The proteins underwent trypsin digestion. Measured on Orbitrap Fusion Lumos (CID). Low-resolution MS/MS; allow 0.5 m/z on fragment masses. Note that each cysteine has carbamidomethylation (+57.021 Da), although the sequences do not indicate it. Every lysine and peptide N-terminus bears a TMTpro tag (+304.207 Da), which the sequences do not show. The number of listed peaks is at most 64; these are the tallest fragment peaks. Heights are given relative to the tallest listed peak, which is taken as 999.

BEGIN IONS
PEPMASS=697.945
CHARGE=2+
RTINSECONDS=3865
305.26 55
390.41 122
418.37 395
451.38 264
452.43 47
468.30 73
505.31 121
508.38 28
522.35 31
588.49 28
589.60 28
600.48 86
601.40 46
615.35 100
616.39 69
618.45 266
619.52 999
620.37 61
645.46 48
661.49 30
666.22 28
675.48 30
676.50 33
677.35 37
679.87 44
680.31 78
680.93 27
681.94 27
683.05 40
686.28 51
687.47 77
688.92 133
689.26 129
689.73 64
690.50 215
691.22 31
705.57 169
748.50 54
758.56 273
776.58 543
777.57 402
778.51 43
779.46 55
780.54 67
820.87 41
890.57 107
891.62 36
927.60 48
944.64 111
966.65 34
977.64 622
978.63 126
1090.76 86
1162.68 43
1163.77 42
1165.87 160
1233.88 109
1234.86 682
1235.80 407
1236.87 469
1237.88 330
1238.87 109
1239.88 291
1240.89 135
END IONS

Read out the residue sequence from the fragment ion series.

Neutral precursor mass: 1393.875 Da, from m/z 697.945 at charge 2+.

y series, reading in from the C-terminus, initial value water plus a proton (19.018):
y1 451.38: +432.36 = K(+304.21)
y2 522.35: +70.97 = A
y3 619.52: +97.17 = P
y4 690.50: +70.98 = A
y5 777.57: +87.07 = S
y6 890.57: +113.00 = L/I
y7 977.64: +87.07 = S
MH+ - last y ion: 417.24 = L/I with the terminal +304.21

b ions read from the N-terminal end; the starting point is a proton (1.007):
b1 418.37: +417.36 = L/I with the terminal +304.21
b2 505.31: +86.94 = S
b3 618.45: +113.14 = L/I
b4 705.57: +87.12 = S
b5 776.58: +71.01 = A
b7 944.64: +168.06 = possibly A + P
From the last b ion to the whole peptide (MH+, less water): 432.23 = K(+304.21)

The peptide comes out as ISLSAPAK, calculated mass 1393.879 Da. These steps cannot tell L from I.

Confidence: 0.99
Labelled peaks: a1 390.41 | b1 418.37 | y1 451.38 | y1 M+1 452.43 | b2 505.31 | y2 522.35 | b3-H2O 600.48 | b3 618.45 | y3 619.52 | y3 M+1 620.37 | b4-H2O 687.47 | parent-H2O^2 688.92 | y4 690.50 | b4 705.57 | b5-H2O 758.56 | b5 776.58 | y5 777.57 | y5 M+1 778.51 | y6 890.57 | y6 M+1 891.62 | b7 944.64 | y7 977.64 | y7 M+1 978.63